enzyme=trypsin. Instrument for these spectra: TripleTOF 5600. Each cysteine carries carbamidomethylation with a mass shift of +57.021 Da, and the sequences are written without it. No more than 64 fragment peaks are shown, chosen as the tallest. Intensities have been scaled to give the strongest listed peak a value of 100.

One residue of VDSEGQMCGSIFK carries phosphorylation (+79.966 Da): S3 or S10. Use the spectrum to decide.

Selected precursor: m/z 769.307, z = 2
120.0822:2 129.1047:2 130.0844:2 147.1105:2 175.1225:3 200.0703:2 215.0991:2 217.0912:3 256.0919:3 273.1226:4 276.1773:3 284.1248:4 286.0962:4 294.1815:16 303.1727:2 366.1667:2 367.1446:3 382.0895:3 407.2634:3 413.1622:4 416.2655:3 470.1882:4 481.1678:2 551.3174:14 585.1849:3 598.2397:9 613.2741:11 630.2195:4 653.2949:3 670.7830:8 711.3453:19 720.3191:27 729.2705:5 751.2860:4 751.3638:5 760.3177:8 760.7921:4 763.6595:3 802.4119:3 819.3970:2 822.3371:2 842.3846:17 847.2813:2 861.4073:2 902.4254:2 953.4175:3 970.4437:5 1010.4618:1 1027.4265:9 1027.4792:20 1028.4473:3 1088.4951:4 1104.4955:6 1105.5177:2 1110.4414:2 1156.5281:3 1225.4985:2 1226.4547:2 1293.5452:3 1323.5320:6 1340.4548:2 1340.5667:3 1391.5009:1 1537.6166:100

The evidence from y6 at 711.3453, y7 at 842.3846 and y9 at 1027.4792 fits S3 and not S10. The modification sits at S3, so the peptide is VDS[Phospho]EGQMCGSIFK.

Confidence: confident
Annotation: 120.0822 (Imm-F), 130.0844 (y1-NH3), 147.1105 (y1), 215.0991 (b2), 284.1248 (b3-H3PO4), 294.1815 (y2), 407.2634 (y3), 413.1622 (b4-H3PO4), 470.1882 (b5-H3PO4), 551.3174 (y5), 598.2397 (b6-H3PO4), 613.2741 (y11-H3PO4²⁺), 670.7830 (y12-H3PO4²⁺), 711.3453 (y6), 720.3191 (precursor-H3PO4²⁺), 760.7921 (precursor-NH3²⁺), 842.3846 (y7), 953.4175 (y8-NH3), 970.4437 (y8), 1010.4618 (y9-NH3), 1027.4792 (y9), 1156.5281 (y10), 1293.5452 (b12-H3PO4), 1323.5320 (y11), 1340.5667 (y12-H3PO4), 1391.5009 (b12)